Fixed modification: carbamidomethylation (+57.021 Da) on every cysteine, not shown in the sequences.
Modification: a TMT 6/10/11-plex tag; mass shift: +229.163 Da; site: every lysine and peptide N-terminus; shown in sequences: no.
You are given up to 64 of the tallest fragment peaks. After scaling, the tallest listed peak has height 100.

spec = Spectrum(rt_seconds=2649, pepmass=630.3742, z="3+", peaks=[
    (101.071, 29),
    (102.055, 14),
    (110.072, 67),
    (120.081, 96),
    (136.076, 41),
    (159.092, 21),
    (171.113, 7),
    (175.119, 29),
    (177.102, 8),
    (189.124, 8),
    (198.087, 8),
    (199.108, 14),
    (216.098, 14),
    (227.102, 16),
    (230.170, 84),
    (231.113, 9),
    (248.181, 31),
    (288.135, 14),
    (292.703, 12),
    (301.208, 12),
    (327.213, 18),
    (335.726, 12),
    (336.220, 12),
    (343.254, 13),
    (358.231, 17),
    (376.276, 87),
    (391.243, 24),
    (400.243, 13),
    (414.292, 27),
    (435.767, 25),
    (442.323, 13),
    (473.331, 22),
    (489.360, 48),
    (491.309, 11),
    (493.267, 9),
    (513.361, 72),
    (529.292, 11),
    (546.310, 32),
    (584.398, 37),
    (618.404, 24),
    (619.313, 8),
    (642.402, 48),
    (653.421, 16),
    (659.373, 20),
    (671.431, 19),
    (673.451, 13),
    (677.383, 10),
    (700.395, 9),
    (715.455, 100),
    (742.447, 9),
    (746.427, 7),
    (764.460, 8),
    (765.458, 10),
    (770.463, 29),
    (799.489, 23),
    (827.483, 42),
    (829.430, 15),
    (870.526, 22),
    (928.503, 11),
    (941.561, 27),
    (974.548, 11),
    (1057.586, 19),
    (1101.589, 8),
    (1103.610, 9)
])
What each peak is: 101.07 (imm Q) | 102.06 (imm E) | 120.08 (imm F) | 199.11 (int(PE-CO)) | 227.10 (int(PE)) | 230.17 (intact tag) | 301.21 (b1) | 358.23 (y4++) | 376.28 (y1) | 414.29 (b2) | 489.36 (y2) | 513.36 (b3) | 618.40 (y3) | 642.40 (b4) | 715.46 (y4) | 770.46 (b5) | 799.49 (a6) | 827.48 (b6) | 974.55 (b7) | 1057.59 (b8-H2O)
Possible peptides:
1. ALVEQGFTVPEIK, 0.99
Chemical formula: C82[13C]8H147N17[15N]2O24; Precursor mass error: -3.6 ppm; Share of listed intensity explained: 52%; Bonds covered: 11 of 12; Taxon: Homo sapiens; Residues the ladder does not order: T8-V9

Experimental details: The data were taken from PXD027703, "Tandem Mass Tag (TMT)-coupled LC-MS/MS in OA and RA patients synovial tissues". The sample is from Homo sapiens. The peptides result from digestion with trypsin. Fragmentation was carried out by HCD, with Q Exactive as the instrument.